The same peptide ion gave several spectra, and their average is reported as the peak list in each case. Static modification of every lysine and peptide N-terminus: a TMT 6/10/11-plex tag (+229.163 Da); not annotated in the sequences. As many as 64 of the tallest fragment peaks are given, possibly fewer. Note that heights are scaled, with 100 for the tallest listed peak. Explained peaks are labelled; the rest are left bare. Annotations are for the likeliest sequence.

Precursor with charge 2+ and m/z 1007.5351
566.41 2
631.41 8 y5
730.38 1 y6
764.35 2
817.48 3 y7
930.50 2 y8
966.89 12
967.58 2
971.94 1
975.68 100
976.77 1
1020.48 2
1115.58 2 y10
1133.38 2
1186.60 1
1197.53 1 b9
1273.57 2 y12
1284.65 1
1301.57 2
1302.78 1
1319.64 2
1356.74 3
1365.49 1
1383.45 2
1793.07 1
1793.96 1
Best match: SNYM[Oxidation]SAGQISVPIVFR
Estimated probability: 90%
Other contenders: none found
Modified residues: oxidation on M4; Molecular formula: C87[13C]4H145N22[15N]O26S; Calculated monoisotopic mass: 2013.0556 Da; Cleavages seen: 6 of 15; Order not fixed by the main ion series: S1-M4, S5-A6, G7-Q8, P12-R16

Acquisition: In terms of species, the sample is from Zea mays. Ion dissociation was performed by CID. Fragment m/z values are accurate only to about 0.5.